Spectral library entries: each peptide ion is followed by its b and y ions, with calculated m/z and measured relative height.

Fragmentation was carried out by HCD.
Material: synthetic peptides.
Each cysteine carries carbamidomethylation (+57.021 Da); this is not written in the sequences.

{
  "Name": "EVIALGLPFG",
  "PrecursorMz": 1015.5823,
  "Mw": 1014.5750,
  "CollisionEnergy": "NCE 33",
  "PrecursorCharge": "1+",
  "mzs": [223.108, 229.118, 320.160, 342.202, 413.239, 433.245, 526.324, 583.345, 603.350, 696.429],
  "intensities": [9, 22, 100, 37, 59, 14, 13, 96, 2, 9],
  "annotation": ["y2+", "b2+", "y3+", "b3+", "b4+", "y4+", "b5+", "b6+", "y6+", "b7+"]
}

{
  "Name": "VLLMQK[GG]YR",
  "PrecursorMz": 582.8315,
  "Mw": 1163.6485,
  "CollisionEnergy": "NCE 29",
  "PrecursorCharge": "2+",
  "mzs": [175.119, 213.160, 326.244, 338.182, 354.693, 420.213, 476.755, 533.297, 580.320, 585.343, 708.379, 839.419, 952.503, 1065.587],
  "intensities": [17, 61, 18, 10, 2, 12, 18, 6, 24, 2, 57, 83, 100, 9],
  "annotation": ["y1+", "b2+", "b3+", "y2+", "y4++", "y5++", "y6++", "y7++", "y3+", "b5+", "y4+", "y5+", "y6+", "y7+"]
}

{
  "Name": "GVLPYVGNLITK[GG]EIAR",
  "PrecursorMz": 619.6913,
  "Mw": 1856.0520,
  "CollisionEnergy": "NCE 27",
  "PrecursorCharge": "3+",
  "mzs": [157.097, 175.119, 246.156, 270.181, 359.240, 365.714, 416.238, 472.780, 488.283, 530.297, 586.343, 614.854, 664.388, 730.421, 745.920, 794.446, 831.468, 850.988, 944.552, 1057.636, 1171.679, 1228.701, 1327.769],
  "intensities": [13, 3, 5, 15, 3, 2, 8, 3, 6, 37, 1, 5, 9, 5, 8, 100, 18, 9, 6, 2, 1, 5, 3],
  "annotation": ["b2+", "y1+", "y2+", "b3+", "y3+", "y5++", "y6++", "y7++", "y4+", "b5+", "y9++", "y10++", "y11++", "y5+", "y12++", "y13++", "y6+", "y14++", "y7+", "y8+", "y9+", "y10+", "y11+"]
}

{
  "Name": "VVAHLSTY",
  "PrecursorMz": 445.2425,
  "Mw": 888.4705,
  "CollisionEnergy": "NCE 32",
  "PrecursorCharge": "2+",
  "mzs": [182.081, 199.144, 270.181, 283.129, 304.182, 370.161, 407.240, 483.245, 520.324, 607.356, 620.304, 691.341, 708.404, 790.409],
  "intensities": [100, 21, 2, 25, 5, 1, 42, 3, 30, 17, 10, 22, 6, 13],
  "annotation": ["y1+", "b2+", "b3+", "y2+", "b6++", "y3+", "b4+", "y4+", "b5+", "b6+", "y5+", "y6+", "b7+", "y7+"]
}

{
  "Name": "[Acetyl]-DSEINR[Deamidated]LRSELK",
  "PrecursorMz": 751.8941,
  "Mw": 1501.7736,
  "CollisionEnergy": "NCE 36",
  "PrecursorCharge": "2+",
  "mzs": [147.113, 245.077, 260.197, 374.119, 476.271, 487.203, 508.796, 565.338, 632.373, 745.457, 902.542, 1016.585, 1129.669, 1243.591],
  "intensities": [81, 61, 71, 100, 26, 13, 9, 10, 40, 76, 8, 67, 27, 14],
  "annotation": ["y1+", "b2+", "y2+", "b3+", "y4+", "b4+", "y8++", "y9++", "y5+", "y6+", "y7+", "y8+", "y9+", "b10+"]
}

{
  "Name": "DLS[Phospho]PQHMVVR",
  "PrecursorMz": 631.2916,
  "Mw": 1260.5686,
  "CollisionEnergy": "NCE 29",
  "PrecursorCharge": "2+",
  "mzs": [175.119, 229.118, 274.187, 321.181, 373.256, 396.117, 433.737, 504.296, 517.236, 641.355, 769.414, 866.466, 988.396],
  "intensities": [23, 8, 11, 11, 15, 9, 100, 22, 16, 88, 15, 79, 3],
  "annotation": ["y1+", "b2+", "y2+", "y5++", "y3+", "b3+", "y7++", "y4+", "y8++", "y5+", "y6+", "y7+", "b8+"]
}

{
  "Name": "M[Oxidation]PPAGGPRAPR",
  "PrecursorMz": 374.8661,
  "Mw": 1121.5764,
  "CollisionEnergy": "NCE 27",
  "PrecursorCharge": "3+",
  "mzs": [175.119, 343.209, 355.706, 391.225, 439.751, 488.278],
  "intensities": [1, 2, 6, 14, 100, 33],
  "annotation": ["y1+", "y3+", "y7++", "y8++", "y9++", "y10++"]
}

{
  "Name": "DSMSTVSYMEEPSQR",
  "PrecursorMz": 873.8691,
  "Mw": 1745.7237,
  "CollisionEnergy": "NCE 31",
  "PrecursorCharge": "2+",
  "mzs": [175.119, 203.066, 334.107, 390.210, 421.139, 487.262, 616.305, 745.348, 876.388, 1039.451, 1126.483, 1225.552, 1326.599, 1413.631],
  "intensities": [7, 8, 8, 2, 6, 53, 19, 20, 34, 32, 100, 25, 15, 9],
  "annotation": ["y1+", "b2+", "b3+", "y3+", "b4+", "y4+", "y5+", "y6+", "y7+", "y8+", "y9+", "y10+", "y11+", "y12+"]
}

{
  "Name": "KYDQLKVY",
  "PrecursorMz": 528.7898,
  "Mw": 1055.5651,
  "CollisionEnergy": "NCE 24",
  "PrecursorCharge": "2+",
  "mzs": [182.081, 281.150, 292.166, 388.719, 407.193, 409.245, 438.253, 522.329, 648.335, 650.387, 765.414, 776.430, 875.499, 928.477],
  "intensities": [16, 32, 4, 6, 7, 7, 100, 3, 19, 5, 14, 49, 10, 23],
  "annotation": ["y1+", "y2+", "b2+", "b6++", "b3+", "y3+", "b7++", "y4+", "b5+", "y5+", "y6+", "b6+", "b7+", "y7+"]
}